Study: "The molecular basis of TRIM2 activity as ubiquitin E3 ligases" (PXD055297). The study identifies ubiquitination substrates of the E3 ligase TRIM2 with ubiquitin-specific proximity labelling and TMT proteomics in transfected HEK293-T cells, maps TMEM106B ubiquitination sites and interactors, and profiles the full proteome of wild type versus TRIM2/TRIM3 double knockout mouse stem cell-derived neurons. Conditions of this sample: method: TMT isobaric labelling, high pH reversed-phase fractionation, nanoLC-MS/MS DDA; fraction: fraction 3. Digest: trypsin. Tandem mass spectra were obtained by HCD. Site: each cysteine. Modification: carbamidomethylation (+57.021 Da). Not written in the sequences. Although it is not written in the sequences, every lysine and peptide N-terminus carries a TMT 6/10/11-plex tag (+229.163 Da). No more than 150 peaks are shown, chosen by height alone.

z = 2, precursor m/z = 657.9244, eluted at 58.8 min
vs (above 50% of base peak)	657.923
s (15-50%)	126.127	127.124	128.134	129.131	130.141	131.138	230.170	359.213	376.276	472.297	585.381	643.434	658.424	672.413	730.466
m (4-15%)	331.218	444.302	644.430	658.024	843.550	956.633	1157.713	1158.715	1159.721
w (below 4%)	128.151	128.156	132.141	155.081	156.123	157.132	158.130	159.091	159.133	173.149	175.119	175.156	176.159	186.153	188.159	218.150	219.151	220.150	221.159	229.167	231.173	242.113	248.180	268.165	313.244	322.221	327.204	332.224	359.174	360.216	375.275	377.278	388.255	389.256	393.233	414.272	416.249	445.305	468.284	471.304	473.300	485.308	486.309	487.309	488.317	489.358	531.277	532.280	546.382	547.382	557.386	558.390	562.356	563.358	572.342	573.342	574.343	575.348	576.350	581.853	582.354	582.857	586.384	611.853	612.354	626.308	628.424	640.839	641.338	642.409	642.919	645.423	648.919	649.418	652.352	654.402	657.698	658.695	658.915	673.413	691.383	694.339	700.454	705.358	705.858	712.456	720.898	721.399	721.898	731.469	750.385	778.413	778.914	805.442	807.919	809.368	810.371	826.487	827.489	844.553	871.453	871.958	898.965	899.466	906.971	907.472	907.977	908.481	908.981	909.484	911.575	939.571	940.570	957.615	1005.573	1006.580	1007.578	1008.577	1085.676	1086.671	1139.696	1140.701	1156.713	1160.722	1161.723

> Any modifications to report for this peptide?
No, none to report.

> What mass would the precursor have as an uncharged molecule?
Using (m/z − 1.00728) × 2, the mass is 1313.834 Da.

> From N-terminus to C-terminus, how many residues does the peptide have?
Residues: 8.

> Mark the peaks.
376.276 y1, 489.358 y2, 546.382 y3, 643.434 y4, 322.221 y4^2+, 730.466 y5, 843.550 y6, 956.633 y7, 359.213 b1, 472.297 b2, 585.381 b3, 672.413 b4, 826.487 b6, 939.571 b7, 712.456 y5-18, 654.402 b4-18, 331.218 a1, 444.302 a2, 557.386 a3, 911.575 a7, 648.919 prec-18^2+, 657.923 prec^2+, 155.081 internal PG, 242.113 internal SPG, 268.165 internal PGI, 230.170 cleaved tag, 126.127 reporter ion, 127.124 reporter ion, 128.134 reporter ion, 129.131 reporter ion, 130.141 reporter ion, 131.138 reporter ion, 132.141 reporter ion 13C, 231.173 cleaved tag 13C, 332.224 a1 13C, 360.216 b1 13C, 377.278 y1 13C, 445.305 a2 13C, 473.300 b2 13C, 547.382 y3 13C, 558.390 a3 13C, 586.384 b3 13C, 649.418 prec-18^2+ 13C, 658.424 prec^2+ 13C, 673.413 b4 13C, 731.469 y5 13C, 827.489 b6 13C, 844.553 y6 13C, 940.570 b7 13C

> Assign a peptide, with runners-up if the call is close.
ELLSPGIK
Estimated confidence: high

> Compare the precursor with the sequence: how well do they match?
The mass error is +1.4 ppm, as the calculated m/z is 657.9235.

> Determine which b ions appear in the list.
b1, b2, b3, b4, b6 and b7.